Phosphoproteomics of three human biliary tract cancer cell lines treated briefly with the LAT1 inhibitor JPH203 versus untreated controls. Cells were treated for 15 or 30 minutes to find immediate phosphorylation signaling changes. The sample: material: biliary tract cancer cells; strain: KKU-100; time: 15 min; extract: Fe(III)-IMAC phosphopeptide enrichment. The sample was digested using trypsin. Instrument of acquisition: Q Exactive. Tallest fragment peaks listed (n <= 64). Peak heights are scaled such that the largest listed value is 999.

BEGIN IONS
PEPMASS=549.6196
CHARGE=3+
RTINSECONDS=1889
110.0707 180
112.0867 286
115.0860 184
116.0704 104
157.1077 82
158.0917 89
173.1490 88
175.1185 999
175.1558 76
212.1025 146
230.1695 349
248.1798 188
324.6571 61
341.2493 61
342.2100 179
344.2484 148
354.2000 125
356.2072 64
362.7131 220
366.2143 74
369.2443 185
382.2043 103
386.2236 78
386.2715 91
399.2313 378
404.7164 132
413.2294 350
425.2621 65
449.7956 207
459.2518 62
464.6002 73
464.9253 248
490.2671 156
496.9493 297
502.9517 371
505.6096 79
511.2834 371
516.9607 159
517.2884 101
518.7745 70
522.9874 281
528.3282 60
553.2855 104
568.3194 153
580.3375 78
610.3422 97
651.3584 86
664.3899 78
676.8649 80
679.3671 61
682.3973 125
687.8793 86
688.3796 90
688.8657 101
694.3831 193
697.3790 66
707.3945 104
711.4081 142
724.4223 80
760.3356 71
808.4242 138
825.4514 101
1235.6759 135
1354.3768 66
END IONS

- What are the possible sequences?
  [TMT6plex]-RPNNNPGGS[Phospho]LRR
ID confidence: very strong, 99%

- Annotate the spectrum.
  112.0867 imm R-NH3
157.1077 y1-H2O
158.0917 y1-NH3
175.1185 y1
212.1025 internal-PGG
230.1695 cleaved tag
356.2072 b4^2
362.7131 y7-H3PO4^2
386.2715 b1
404.7164 b5-NH3^2
413.2294 b5^2
490.2671 b7^2
516.9607 prec-H3PO4^3
518.7745 b8^2
553.2855 b9-H3PO4^2
580.3375 b3-NH3
687.8793 b11-H3PO4^2
688.3796 b11-H3PO4^2 isotope
694.3831 b4-NH3
711.4081 b4
724.4223 y7-H3PO4
808.4242 b5-NH3
825.4514 b5